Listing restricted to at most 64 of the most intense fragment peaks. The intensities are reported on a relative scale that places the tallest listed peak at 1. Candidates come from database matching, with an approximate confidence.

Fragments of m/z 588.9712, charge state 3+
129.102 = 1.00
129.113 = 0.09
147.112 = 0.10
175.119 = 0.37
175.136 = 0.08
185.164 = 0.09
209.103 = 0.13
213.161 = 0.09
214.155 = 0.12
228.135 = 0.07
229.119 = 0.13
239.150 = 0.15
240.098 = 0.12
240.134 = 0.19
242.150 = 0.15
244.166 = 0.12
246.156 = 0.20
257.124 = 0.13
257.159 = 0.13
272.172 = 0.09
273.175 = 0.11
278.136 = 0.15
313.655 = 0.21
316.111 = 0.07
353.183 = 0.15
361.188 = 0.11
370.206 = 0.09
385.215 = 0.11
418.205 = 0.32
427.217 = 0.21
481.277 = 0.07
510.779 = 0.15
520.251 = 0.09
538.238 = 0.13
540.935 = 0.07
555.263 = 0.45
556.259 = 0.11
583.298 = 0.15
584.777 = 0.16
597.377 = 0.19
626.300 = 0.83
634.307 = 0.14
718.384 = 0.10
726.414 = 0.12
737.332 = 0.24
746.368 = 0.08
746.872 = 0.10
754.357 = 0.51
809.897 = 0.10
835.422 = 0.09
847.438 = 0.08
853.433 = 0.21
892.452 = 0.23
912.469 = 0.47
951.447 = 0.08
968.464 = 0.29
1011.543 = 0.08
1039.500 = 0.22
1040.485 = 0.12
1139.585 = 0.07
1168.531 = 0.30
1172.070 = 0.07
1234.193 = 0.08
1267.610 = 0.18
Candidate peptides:
- KQQLVEADVQAHQDR (firm, 99%)
Modified residues: none; Elemental formula: C73H121N25O26; Calculated monoisotopic mass: 1763.8915 Da; Precursor error: +0.2 ppm; Backbone bonds with an ion: 12 of 14; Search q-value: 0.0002; Observed mass: 1763.892 Da; Order not fixed by the main ion series: K1-Q2, Q13-D14
Fragment annotation: 129.113 Imm-R, 175.119 y(1), 185.164 internal LV-CO, 209.103 internal AH, 213.161 internal LV, 214.155 internal QL-CO, 228.135 internal VQ, 229.119 internal VE, 239.150 b(2)-H2O, 240.134 b(2)-NH3, 242.150 internal QL, 257.124 internal QQ, 257.159 b(2), 278.136 y(4)(2+), 313.655 y(5)(2+), 370.206 internal QQL, 385.215 b(3), 418.205 y(3), 427.217 y(7)(2+), 481.277 b(4)-NH3, 520.251 y(9)(2+), 538.238 y(4)-NH3, 555.263 y(4), 583.298 p-NH3(3+), 584.777 y(10)(2+), 597.377 b(5), 626.300 y(5), 634.307 y(11)(2+), 726.414 b(6), 737.332 y(6)-NH3, 746.368 y(13)-NH3(2+), 746.872 y(13)-NH3(2+) isotope, 754.357 y(6), 809.897 y(14)-H2O(2+), 835.422 y(7)-H2O, 853.433 y(7), 912.469 b(8), 951.447 y(8)-NH3, 968.464 y(8), 1011.543 b(9), 1039.500 y(9), 1139.585 b(10), 1168.531 y(10), 1267.610 y(11)

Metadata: For digestion, trypsin was used. For these measurements the instrument was Q Exactive HF.